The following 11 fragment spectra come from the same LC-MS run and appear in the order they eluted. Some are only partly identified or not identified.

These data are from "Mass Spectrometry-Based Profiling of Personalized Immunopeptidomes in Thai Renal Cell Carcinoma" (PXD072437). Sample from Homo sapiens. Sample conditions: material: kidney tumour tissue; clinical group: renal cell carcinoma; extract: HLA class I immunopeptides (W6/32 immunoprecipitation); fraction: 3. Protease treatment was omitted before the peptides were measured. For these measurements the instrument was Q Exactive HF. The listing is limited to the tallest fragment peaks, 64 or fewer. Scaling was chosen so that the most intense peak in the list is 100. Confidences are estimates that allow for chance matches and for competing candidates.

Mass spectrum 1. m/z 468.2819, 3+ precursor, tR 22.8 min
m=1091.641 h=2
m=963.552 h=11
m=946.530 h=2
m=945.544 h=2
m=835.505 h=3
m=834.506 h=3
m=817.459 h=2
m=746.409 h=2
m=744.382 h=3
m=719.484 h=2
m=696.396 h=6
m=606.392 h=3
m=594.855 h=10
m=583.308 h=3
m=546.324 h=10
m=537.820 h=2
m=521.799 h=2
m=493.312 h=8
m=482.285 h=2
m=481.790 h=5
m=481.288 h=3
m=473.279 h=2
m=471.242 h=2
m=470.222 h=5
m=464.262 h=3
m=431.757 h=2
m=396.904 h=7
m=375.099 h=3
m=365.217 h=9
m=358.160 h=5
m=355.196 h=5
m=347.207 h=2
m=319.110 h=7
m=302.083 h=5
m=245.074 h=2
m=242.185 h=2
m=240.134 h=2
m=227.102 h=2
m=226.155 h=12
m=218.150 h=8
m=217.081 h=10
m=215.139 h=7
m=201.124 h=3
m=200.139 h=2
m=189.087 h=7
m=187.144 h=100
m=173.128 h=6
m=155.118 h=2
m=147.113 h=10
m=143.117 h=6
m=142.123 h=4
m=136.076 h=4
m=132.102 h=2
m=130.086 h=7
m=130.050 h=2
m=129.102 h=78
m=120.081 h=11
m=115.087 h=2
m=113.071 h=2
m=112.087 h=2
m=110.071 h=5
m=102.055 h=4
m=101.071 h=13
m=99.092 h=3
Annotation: y1 147.113, y2 218.150, y3 365.217, y4 493.312, y5 606.392, y6 719.484, y7 834.506, y8 963.552, y8^2 482.285, y9 1091.641, y9^2 546.324, y10^2 594.855, y10^3 396.904, b2 215.139, y1-18 129.102, y1-17 130.086, y2-18 200.139, y2-17 201.124, y3-18 347.207, y8-18 945.544, y8-17 946.530, y8-18^2 473.279, y9-17^2 537.820, a2 187.144, ED-28 internal 217.081, PK internal 226.155, IK internal 242.185, ED internal 245.074, PKE internal 355.196, EDL internal 358.160, PKED internal 470.222, EDLI internal 471.242, PKEDL internal 583.308, PKEDLI internal 696.396, imm(E) 102.055, imm(F) 120.081, y7 M+1 835.505
Proposed sequence: TLPKEDLIKFAK - 0.99
Precursor mass error: +0.5 ppm
Protein's organism: Homo sapiens

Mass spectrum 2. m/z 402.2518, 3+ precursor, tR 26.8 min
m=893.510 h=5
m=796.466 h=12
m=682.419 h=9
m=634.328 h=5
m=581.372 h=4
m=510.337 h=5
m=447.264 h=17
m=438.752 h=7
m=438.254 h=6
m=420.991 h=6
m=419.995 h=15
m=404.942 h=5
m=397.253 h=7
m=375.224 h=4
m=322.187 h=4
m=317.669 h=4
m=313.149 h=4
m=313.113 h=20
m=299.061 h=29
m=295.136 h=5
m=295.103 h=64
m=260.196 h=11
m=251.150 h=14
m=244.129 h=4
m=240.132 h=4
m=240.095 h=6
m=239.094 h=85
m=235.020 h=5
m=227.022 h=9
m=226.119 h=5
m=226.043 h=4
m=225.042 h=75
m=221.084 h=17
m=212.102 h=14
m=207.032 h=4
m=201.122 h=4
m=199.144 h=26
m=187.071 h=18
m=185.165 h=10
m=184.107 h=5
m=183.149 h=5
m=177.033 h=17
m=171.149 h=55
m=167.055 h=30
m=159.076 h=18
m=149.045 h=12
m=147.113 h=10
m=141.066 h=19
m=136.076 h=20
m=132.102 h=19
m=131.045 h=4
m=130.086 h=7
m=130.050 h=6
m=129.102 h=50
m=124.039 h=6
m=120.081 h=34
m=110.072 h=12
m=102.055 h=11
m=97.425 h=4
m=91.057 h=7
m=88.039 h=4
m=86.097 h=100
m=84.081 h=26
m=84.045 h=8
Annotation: y1 147.113, y2 260.196, y3 397.253, y4 510.337, y5 581.372, y6 682.419, y7 796.466, y8 893.510, y8^2 447.264, b2 199.144, y1-18 129.102, y1-17 130.086, y8-18^2 438.254, y8-17^2 438.752, a2 171.149, PNT-18 internal 295.136, PNT internal 313.149, ALH internal 322.187, PNTALH internal 634.328, imm(K-17) 84.081, imm(L/I) 86.097, imm(H) 110.072
Proposed sequence: VVLPNTALHLK - 0.99
Precursor mass error: -0.3 ppm
Protein's organism: Homo sapiens

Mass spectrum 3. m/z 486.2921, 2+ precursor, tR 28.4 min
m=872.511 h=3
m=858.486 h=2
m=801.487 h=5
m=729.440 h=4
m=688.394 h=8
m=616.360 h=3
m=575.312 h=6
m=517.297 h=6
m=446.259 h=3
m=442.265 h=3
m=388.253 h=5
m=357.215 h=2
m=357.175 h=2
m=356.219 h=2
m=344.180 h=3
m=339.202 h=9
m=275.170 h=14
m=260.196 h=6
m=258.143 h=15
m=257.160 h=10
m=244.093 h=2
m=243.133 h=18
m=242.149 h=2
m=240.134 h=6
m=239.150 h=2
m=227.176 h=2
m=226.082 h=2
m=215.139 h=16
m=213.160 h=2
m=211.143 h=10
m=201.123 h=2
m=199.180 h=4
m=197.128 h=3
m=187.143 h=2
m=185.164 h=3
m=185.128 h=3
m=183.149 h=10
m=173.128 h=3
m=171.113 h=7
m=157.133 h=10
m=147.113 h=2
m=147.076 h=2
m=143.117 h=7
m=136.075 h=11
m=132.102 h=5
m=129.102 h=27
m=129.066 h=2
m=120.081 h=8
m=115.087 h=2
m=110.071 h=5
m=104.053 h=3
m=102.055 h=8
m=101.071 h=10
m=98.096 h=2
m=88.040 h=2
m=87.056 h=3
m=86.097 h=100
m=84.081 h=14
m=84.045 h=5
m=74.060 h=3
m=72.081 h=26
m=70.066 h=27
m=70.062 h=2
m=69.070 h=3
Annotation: y1 132.102, y2 260.196, y4 446.259, y5 517.297, y6 616.360, y7 729.440, y8 858.486, b2 243.133, b3 356.219, a2 215.139, VAGE internal 357.175, imm(V) 72.081, imm(E-18) 84.045, imm(K-17) 84.081, imm(L/I) 86.097, imm(E) 102.055
Proposed sequence: IEIVAGEKL - 0.99
Precursor mass error: -0.3 ppm
Protein's organism: Homo sapiens

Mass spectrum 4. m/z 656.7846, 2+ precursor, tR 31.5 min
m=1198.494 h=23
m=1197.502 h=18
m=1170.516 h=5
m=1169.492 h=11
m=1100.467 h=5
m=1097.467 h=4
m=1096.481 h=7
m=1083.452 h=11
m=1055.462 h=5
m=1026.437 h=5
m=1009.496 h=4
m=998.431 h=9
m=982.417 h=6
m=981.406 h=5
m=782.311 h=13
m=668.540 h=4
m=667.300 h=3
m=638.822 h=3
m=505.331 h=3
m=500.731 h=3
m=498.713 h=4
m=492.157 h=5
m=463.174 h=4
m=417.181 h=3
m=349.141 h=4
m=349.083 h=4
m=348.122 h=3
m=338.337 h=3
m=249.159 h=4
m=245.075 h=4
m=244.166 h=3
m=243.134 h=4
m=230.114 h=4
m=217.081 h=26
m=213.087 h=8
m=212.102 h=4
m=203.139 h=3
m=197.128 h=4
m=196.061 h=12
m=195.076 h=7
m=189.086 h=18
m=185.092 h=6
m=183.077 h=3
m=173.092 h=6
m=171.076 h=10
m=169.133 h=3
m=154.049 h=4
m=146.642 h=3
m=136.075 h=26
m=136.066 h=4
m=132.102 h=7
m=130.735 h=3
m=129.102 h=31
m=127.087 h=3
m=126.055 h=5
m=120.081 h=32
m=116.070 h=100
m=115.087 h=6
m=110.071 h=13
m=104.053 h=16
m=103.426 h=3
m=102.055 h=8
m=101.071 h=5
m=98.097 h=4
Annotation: y1 116.070, y2 230.114, y9 1096.481, b2 217.081, b3 348.122, b6 782.311, b8 1026.437, b9 1083.452, b10 1197.502, y2-18 212.102, y2-17 213.087, y4-17 417.181, a2 189.086, a9 1055.462, imm(E) 102.055, imm(M) 104.053, imm(F) 120.081, imm(Y) 136.075
Proposed sequence: SEMYRDPFGNP - 0.99
Precursor mass error: -0.6 ppm
Protein's organism: Homo sapiens

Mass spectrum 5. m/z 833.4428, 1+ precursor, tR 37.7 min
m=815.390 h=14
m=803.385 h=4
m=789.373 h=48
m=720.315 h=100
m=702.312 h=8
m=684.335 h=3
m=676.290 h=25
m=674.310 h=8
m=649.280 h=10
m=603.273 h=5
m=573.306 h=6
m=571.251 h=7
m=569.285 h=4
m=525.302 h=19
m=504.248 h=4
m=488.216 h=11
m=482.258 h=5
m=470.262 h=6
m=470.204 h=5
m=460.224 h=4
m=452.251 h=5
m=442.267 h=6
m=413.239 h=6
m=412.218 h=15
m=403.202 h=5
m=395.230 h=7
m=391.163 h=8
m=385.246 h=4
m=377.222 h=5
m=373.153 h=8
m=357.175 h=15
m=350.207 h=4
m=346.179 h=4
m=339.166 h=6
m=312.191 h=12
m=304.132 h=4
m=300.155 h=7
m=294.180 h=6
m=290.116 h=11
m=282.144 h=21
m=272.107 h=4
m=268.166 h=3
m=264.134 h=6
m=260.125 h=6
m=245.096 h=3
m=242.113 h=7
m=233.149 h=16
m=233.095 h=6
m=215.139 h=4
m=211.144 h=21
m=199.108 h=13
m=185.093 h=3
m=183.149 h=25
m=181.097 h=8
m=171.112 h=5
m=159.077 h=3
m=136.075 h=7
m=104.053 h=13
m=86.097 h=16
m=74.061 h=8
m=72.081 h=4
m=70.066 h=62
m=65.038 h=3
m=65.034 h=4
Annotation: y2 233.149, b2 211.144, b3 312.191, b4 413.239, b5 470.262, y2-18 215.139, y3-18 346.179, y4-18 403.202, y5-18 504.248, b4-18 395.230, b5-18 452.251, b7-18 684.335, a2 183.149, a4 385.246, a5 442.267, TTG-18 internal 242.113, TTG internal 260.125, TGM-18 internal 272.107, PTT-18 internal 282.144, TGM internal 290.116, PTT internal 300.155, PTTG internal 357.175, TTGM internal 391.163, PTTGM internal 488.216, imm(P) 70.066, imm(T) 74.061, imm(L/I) 86.097, imm(M) 104.053
Proposed sequence: LPTTGMTI - 0.99
Precursor mass error: -1.1 ppm
Protein's organism: Homo sapiens

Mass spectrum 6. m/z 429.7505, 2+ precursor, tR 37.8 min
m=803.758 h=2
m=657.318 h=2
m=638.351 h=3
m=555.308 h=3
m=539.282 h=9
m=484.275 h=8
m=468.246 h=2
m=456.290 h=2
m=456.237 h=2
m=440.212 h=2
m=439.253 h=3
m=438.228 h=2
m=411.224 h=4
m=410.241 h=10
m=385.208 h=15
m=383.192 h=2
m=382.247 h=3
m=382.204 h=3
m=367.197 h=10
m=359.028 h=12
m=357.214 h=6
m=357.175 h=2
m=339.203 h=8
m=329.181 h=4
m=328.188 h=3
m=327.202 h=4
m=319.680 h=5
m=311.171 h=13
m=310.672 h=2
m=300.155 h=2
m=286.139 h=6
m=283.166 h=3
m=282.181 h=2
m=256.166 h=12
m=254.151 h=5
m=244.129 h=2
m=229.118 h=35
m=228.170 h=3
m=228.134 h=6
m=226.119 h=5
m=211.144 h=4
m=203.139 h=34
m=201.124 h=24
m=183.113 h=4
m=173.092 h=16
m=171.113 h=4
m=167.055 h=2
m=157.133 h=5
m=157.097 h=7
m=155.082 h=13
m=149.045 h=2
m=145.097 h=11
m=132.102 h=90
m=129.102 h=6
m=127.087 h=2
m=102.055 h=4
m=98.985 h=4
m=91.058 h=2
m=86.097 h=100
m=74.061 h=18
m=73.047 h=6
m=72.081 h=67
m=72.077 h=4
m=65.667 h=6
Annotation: y1 132.102, y2 203.139, b2 229.118, b3 328.188, b4 385.208, b5 484.275, b6 555.308, y4-18 357.214, b4-18 367.197, b7-18 638.351, a2 201.124, VG-28 internal 129.102, AT-28 internal 145.097, AT-18 internal 155.082, VG internal 157.097, VA internal 171.113, AT internal 173.092, ATA-18 internal 226.119, GVA internal 228.134, ATA internal 244.129, VGV internal 256.166, EVG internal 286.139, VGVA internal 327.202, GVAT internal 329.181, imm(V) 72.081, imm(T) 74.061, imm(L/I) 86.097, imm(E) 102.055
Proposed sequence: VEVGVATAL - 0.98
Precursor mass error: +0.7 ppm
Protein's organism: Homo sapiens

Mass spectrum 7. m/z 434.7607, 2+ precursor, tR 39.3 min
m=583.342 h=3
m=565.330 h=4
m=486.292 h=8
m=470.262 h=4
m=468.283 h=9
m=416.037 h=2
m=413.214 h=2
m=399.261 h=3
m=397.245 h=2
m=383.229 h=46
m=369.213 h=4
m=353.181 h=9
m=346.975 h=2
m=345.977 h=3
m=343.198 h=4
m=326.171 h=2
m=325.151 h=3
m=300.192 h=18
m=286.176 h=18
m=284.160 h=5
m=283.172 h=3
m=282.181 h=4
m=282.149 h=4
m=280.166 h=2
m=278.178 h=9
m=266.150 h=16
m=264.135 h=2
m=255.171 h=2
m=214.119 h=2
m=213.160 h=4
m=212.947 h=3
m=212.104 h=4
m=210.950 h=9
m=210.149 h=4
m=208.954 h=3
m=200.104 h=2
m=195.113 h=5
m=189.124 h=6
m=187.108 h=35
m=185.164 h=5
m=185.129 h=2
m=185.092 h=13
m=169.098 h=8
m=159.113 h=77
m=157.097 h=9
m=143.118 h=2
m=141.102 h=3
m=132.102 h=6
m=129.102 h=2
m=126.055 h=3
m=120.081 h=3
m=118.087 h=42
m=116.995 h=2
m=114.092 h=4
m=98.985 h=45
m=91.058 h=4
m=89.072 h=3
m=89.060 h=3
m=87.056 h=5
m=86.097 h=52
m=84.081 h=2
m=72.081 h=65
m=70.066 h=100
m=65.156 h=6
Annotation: y1 132.102, y2 189.124, y4 399.261, y5 486.292, b2 185.129, b3 286.176, b4 383.229, b5 470.262, b6 583.342, y1-18 114.092, y5-18 468.283, b6-18 565.330, imm(P) 70.066, imm(L/I) 86.097
Proposed sequence: ALTPSLPGL - 0.60; alternatively IAVADIPGI - 0.25; alternatively VLEQIPGI - 0.05

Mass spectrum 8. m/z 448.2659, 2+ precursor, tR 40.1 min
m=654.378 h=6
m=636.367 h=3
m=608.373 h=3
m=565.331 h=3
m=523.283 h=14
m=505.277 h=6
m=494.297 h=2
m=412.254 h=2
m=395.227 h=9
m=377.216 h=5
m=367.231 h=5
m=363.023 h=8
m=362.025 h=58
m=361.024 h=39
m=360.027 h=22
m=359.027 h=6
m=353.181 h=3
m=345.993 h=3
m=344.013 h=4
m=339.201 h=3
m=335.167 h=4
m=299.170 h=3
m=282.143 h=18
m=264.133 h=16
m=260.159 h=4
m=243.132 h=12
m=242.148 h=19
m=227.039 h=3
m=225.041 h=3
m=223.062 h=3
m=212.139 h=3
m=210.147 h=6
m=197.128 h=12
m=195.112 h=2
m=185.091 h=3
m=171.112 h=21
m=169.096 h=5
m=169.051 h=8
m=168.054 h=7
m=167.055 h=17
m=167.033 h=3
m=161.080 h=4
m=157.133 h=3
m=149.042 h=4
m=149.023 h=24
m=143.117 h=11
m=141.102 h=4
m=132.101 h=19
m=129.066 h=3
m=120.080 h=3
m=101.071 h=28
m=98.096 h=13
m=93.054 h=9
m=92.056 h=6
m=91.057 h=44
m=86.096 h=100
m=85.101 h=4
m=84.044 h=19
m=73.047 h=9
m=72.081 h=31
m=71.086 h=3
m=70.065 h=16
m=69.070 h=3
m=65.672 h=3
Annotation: y1 132.101, y2 260.159, y6 654.378, b2 171.112, b3 242.148, b4 339.201, b6 523.283, b7 636.367, y2-17 243.132, b6-18 505.277, a2 143.117, a7 608.373, PPS-18 internal 264.133, PPS internal 282.143, APPS internal 353.181, PPSI internal 395.227, imm(P) 70.065, imm(V) 72.081, imm(Q-17) 84.044, imm(L/I) 86.096, imm(Q) 101.071
Proposed sequence: VAAPPSIQI - 0.99
Precursor mass error: -0.2 ppm
Protein's organism: Homo sapiens

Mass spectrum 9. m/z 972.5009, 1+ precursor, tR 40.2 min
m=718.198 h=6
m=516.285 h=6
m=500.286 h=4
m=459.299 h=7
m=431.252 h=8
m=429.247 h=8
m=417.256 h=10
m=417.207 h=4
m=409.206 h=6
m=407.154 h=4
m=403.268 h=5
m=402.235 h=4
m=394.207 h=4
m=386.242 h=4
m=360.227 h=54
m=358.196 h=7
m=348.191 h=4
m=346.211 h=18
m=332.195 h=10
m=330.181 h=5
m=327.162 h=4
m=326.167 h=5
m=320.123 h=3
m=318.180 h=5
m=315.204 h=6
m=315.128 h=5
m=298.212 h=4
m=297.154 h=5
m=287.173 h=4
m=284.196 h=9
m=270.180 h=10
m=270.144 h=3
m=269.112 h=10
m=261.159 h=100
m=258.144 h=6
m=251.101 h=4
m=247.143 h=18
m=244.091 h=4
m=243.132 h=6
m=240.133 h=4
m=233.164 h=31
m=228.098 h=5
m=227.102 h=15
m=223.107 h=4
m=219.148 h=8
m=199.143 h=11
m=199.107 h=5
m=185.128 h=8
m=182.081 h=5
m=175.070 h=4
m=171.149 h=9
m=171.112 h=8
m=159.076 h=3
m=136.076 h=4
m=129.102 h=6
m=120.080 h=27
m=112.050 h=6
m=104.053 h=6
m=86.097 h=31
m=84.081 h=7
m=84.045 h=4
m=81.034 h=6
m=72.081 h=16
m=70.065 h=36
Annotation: y1 182.081, y2 269.112, b2 261.159, b3 360.227, b4 459.299, y2-18 251.101, a2 233.164, AS internal 159.076, VA internal 171.112, VV-28 internal 171.149, SS internal 175.070, VV internal 199.143, FV-28 internal 219.148, VAS-18 internal 240.133, FV internal 247.143, VAS internal 258.144, VVA internal 270.180, FVV internal 346.211, imm(V) 72.081, imm(L/I) 86.097, imm(F) 120.080, imm(Y) 136.076
Proposed sequence: IFVVASSSY - 0.90; alternatively LFSIDKSY - 0.05
Precursor mass error: -2.9 ppm
Protein's organism: Homo sapiens

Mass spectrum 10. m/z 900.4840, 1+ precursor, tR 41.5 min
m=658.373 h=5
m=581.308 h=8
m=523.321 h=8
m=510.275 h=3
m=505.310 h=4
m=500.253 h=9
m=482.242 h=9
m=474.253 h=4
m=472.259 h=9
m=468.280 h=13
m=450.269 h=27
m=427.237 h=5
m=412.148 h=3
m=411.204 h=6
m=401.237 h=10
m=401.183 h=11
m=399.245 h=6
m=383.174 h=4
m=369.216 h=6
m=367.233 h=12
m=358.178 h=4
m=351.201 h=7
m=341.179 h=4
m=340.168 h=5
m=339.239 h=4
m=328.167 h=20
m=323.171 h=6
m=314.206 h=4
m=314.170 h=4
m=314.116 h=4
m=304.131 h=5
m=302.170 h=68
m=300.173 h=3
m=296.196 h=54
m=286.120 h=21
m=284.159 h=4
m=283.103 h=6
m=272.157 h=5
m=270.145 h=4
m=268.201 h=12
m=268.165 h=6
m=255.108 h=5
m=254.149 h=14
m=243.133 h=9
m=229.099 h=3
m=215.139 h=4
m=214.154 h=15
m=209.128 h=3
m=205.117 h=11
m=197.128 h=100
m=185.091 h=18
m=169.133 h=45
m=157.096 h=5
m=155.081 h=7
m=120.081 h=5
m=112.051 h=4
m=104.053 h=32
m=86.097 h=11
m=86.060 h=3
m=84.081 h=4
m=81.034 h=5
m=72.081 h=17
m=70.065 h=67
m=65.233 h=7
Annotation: y2 205.117, y3 302.170, y4 401.237, b3 304.131, b4 401.183, b5 500.253, y3-18 284.159, b4-18 383.174, b5-18 482.242, b6-18 581.308, a5 472.259, PVV internal 296.196, MPV internal 328.167, MPVV internal 427.237, imm(P) 70.065, imm(V) 72.081, imm(M) 104.053
Proposed sequence: ATMPVVPSV - 0.99
Precursor mass error: -2.1 ppm
Protein's organism: Homo sapiens

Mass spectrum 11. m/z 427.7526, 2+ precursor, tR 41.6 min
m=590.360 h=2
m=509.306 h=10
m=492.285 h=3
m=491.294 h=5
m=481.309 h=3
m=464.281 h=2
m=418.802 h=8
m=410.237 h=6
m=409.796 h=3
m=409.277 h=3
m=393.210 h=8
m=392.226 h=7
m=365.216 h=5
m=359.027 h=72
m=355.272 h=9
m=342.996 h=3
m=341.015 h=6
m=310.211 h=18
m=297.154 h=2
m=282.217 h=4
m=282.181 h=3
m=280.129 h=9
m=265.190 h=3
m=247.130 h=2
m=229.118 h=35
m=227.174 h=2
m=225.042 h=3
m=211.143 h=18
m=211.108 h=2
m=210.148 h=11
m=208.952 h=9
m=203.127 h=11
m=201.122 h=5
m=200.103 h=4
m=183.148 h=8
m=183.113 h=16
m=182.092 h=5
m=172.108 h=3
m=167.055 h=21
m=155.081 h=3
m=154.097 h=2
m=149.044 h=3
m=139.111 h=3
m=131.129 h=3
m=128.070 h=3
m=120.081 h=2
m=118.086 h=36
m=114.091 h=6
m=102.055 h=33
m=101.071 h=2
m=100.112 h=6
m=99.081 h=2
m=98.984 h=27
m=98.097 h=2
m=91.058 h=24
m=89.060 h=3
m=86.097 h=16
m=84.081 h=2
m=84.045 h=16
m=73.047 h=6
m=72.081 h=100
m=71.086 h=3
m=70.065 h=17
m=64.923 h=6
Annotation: y1 118.086, y2 247.130, b2 200.103, b3 297.154, b4 410.237, b5 509.306, y2-18 229.118, b2-18 182.092, b3-17 280.129, b4-18 392.226, b4-17 393.210, b5-18 491.294, b5-17 492.285, b6-18 590.360, a1 101.071, a2 172.108, a5 481.309, PL-28 internal 183.148, PL internal 211.143, APL internal 282.181, PLV internal 310.211, PLVV internal 409.277, imm(P) 70.065, imm(V) 72.081, imm(E-18) 84.045, imm(L/I) 86.097, imm(E) 102.055
Proposed sequence: QAPLVVEV - 0.99
Precursor mass error: -0.3 ppm
Protein's organism: Homo sapiens